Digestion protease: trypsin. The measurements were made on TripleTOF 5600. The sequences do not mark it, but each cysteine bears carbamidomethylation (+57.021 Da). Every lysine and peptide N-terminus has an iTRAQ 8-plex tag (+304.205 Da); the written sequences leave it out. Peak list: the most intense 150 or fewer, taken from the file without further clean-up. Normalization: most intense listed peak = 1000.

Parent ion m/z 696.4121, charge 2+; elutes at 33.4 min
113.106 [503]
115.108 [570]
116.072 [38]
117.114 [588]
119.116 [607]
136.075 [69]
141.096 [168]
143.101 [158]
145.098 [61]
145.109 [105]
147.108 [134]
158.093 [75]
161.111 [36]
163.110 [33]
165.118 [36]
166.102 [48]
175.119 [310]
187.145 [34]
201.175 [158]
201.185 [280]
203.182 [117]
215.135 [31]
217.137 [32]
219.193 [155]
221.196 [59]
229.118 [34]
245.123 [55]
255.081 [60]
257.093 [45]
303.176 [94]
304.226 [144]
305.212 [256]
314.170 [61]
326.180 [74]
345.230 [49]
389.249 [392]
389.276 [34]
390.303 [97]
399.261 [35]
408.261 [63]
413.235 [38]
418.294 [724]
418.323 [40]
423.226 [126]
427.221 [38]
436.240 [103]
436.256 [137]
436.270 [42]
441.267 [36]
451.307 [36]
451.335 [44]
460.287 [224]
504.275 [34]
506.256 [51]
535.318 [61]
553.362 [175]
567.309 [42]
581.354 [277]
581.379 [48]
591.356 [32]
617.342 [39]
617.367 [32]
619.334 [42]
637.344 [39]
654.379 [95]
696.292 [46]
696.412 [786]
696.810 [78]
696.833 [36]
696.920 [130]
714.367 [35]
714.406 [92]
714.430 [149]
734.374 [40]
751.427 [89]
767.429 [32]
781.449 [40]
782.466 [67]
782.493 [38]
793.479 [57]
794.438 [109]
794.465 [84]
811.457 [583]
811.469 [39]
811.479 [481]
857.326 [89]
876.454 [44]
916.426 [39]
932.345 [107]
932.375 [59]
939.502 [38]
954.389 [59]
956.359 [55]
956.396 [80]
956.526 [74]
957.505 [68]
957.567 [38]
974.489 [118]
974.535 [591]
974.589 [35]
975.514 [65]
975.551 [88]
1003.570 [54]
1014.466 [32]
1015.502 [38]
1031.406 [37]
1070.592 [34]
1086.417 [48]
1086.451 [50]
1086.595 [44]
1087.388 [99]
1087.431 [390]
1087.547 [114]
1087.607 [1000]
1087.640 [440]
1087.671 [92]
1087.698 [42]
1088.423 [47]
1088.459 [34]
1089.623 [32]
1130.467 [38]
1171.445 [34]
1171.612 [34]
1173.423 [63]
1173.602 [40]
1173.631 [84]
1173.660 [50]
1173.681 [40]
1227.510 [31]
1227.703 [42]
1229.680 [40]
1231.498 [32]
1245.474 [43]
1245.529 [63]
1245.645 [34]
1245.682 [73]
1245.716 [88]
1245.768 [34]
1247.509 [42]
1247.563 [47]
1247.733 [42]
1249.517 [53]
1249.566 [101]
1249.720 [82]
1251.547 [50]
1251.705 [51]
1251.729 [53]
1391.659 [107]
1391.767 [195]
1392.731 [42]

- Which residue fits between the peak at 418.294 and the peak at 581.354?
  The residue mass of tyrosine (Y) is 163.063, which matches the gap of 163.060.

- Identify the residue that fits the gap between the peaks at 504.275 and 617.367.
  Gap of 113.092 observed, consistent with residue mass 113.084 for leucine or isoleucine (L/I).

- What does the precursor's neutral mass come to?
  1390.810 Da [(m/z − 1.00728) × 2].

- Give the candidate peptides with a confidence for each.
  LYPPLDTIR [0.99]

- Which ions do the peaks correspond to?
    175.119 y1
  389.249 y3
  504.275 y4
  617.367 y5
  714.406 y6
  811.457 y7
  974.535 y8
  418.294 b1
  581.354 b2
  1003.570 b6
  158.093 y1-NH3
  794.438 y7-NH3
  956.526 y8-H2O
  957.505 y8-NH3
  1086.595 b7-H2O
  390.303 a1
  553.362 a2
  696.412 precursor++
  136.075 imm. Y
  305.212 intact tag
  113.106 reporter ion
  115.108 reporter ion
  117.114 reporter ion
  119.116 reporter ion

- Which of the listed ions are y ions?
  y1, y3, y4, y5, y6, y7 and y8.

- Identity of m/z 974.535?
  m/z 974.535 is due to y8, that is, the last 8 residues (YPPLDTIR), charge 1+.

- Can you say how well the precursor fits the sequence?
  Error -2.2 ppm vs. calculated m/z 696.4136.

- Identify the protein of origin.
  Malic enzyme (ME1, A0ABI7X4M8), residues 511 to 519.